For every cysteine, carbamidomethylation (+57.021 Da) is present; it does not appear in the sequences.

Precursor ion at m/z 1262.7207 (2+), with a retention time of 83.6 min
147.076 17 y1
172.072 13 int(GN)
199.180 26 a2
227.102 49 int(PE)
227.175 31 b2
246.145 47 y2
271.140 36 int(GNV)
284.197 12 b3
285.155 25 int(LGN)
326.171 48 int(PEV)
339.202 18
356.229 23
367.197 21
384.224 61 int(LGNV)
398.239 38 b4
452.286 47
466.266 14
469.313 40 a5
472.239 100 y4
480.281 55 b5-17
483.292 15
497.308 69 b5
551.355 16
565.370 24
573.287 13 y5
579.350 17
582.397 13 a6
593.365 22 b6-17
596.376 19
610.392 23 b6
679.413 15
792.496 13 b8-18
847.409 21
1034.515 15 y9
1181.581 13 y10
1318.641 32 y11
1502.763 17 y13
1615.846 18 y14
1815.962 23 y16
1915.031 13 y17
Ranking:
  LLGNVLVTVLAIHFGKEFTPEVQ (99%)
Molecular formula: C119H190N28O32; Precursor error: +6.6 ppm; Intensity explained: 78%; Cleavages seen: 15 of 22

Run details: The biological material was derived from Homo sapiens. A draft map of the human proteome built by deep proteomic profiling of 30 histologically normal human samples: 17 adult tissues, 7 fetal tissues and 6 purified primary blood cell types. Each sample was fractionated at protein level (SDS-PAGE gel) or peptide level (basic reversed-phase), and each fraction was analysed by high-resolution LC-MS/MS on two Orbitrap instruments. Sample conditions: clinical group: histologically normal; time: fetal; material: liver; extract: basic reversed-phase peptide fractionation; method: basic reversed-phase fractionation, LTQ Orbitrap Elite; fraction: 07. Fragmentation technique: HCD.